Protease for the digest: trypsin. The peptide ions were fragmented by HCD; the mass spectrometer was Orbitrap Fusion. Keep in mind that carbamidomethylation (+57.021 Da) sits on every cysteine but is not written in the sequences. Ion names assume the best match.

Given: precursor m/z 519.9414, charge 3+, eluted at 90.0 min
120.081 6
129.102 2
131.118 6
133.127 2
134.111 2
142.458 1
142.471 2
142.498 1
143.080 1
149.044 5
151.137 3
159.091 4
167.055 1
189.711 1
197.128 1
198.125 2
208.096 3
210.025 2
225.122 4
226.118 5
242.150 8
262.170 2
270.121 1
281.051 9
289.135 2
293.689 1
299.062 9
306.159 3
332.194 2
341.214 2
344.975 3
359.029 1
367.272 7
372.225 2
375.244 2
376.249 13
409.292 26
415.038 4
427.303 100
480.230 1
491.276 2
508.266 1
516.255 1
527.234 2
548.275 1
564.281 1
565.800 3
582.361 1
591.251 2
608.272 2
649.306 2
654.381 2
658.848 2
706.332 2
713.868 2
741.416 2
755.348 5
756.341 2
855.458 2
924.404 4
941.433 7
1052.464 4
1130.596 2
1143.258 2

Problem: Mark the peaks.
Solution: 151.137 y1 +K(+4.03), 376.249 y3 +PQ, 491.276 y4 +D, 741.416 y6 +HL, 855.458 y7 +N, 1130.596 y9 +FQ, 565.800 y9 2+, 658.848 y10 2+ +W, 242.150 b2 +LQ, 133.127 y1-H2O, 134.111 y1-NH3, 262.170 y2-NH3, 713.868 y11-H2O 2+, 225.122 b2-NH3, 120.081 F immonium, 159.091 W immonium

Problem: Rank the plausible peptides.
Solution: LQWFQNHLDPQK(+4.03)
Probability correct: 0.99

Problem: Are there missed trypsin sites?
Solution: None were missed.